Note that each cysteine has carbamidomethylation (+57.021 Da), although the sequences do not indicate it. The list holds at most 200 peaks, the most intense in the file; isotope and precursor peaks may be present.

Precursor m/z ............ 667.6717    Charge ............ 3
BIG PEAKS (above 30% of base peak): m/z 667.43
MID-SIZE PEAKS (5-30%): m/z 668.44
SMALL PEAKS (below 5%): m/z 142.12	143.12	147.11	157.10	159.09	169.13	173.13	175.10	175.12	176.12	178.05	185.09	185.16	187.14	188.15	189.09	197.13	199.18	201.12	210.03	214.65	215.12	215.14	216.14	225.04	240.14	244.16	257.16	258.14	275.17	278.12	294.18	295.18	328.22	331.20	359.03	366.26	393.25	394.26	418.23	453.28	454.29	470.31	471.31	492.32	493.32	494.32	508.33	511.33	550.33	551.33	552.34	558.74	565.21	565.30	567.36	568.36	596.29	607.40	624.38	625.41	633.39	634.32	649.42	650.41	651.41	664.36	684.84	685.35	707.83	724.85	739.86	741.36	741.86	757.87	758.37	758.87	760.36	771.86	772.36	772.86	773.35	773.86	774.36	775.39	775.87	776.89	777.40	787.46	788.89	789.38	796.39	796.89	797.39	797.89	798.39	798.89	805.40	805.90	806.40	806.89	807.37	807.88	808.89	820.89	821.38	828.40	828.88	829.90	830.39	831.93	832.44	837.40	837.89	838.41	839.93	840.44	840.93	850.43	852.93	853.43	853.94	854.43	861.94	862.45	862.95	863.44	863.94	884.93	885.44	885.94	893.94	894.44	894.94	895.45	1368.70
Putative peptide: unassigned
Observed mass: 1999.993 Da

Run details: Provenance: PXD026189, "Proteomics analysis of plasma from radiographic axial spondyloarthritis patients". The sample was sourced from Homo sapiens. The sample: material: depleted plasma; time: baseline; treatment: none (pre-treatment); clinical group: axial spondyloarthritis, non-responder. The digesting enzyme was trypsin. Tandem mass spectra were obtained on Q Exactive HF.